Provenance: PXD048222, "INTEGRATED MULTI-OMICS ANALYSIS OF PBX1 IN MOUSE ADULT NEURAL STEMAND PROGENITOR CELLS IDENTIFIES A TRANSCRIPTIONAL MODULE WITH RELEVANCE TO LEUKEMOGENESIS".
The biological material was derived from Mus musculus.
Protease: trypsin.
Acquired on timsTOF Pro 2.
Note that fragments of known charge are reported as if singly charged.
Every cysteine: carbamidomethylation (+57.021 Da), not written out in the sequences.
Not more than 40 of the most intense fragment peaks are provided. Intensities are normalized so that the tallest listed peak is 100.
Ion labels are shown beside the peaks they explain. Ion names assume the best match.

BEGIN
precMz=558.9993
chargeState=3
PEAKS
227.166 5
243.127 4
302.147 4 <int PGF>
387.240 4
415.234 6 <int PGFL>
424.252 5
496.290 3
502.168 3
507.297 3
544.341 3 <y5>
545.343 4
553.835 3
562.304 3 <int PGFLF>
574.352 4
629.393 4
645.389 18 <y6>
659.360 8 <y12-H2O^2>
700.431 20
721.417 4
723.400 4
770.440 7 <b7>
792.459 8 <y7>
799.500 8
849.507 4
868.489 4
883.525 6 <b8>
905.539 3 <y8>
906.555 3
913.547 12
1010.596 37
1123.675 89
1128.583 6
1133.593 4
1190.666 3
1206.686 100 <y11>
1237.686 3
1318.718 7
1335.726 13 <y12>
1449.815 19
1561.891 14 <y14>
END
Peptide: ILIEPGFLFTTAKPK
Conf.: 0.99
Other candidates: n/a
Calculated mass: 1673.9756 Da | Mass error: +0.3 ppm | Share of listed intensity explained: 42% | Taxon: Mus musculus | Measured neutral mass: 1673.976 Da | Order taken from the database: P5-F7, T11-K15